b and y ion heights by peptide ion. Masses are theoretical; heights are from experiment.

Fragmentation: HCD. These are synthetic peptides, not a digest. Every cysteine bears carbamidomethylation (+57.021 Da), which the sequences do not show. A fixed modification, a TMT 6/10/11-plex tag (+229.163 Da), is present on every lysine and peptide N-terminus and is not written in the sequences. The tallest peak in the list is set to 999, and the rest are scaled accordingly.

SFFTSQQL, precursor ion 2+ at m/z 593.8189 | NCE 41
132.10 130 (y_1)
260.16 40 (y_2)
317.20 310 (b_1)
464.27 999 (b_2)
611.34 919 (b_3)
712.39 420 (b_4)
799.42 180 (b_5)
927.48 50 (b_6)

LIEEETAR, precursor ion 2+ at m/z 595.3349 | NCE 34
175.12 999 (y_1)
246.16 130 (y_2)
343.25 719 (b_1)
347.20 569 (y_3)
456.34 440 (b_2)
476.25 460 (y_4)
585.38 679 (b_3)
605.29 450 (y_5)
714.42 659 (b_4)
734.33 330 (y_6)
843.47 969 (b_5)
847.42 869 (y_7)
944.51 509 (b_6)
1015.55 370 (b_7)

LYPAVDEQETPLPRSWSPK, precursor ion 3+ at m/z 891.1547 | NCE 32
343.25 849 (b_1)
376.28 70 (y_1)
473.33 300 (y_2)
506.32 999 (b_2)
543.82 100 (y_7^2+)
560.36 80 (y_3)
603.37 20 (b_3)
648.88 180 (y_9^2+)
674.41 110 (b_4)
699.41 659 (y_10^2+)
746.44 50 (y_4)
763.93 40 (y_11^2+)
773.48 140 (b_5)
827.96 220 (y_12^2+)
833.47 90 (y_5)
888.50 300 (b_6)
892.48 599 (y_13^2+)
920.00 50 (b_14^2+)
949.99 110 (y_14^2+)
999.53 60 (y_15^2+)
1017.55 90 (b_7)
1035.05 60 (y_16^2+)
1083.57 819 (y_17^2+)
1086.63 60 (y_7)
1100.07 50 (b_17^2+)
1145.60 40 (b_8)
1165.10 310 (y_18^2+)
1274.65 100 (b_9)
1296.76 70 (y_9)
1375.69 30 (b_10)
1397.81 20 (y_10)

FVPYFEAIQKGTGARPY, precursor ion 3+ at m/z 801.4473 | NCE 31
279.13 300 (y_2)
377.24 779 (b_1)
435.24 40 (y_3)
476.31 999 (b_2)
506.27 20 (y_4)
539.81 70 (y_8^2+)
563.29 60 (y_5)
573.36 10 (b_3)
603.84 110 (y_9^2+)
660.39 80 (y_10^2+)
664.34 30 (y_6)
695.90 330 (y_11^2+)
721.36 150 (y_7)
736.42 140 (b_4)
760.43 50 (y_12^2+)
833.96 60 (y_13^2+)
841.49 110 (b_10^2+)
870.00 20 (b_11^2+)
883.49 40 (b_5)
915.49 30 (y_14^2+)
920.52 20 (b_12^2+)
949.03 20 (b_13^2+)
964.02 679 (y_15^2+)
984.55 40 (b_14^2+)
1012.53 60 (b_6)
1013.55 170 (y_16^2+)
1062.60 10 (b_15^2+)
1078.62 30 (y_8)
1083.57 40 (b_7)
1196.66 10 (b_8)
1206.68 30 (y_9)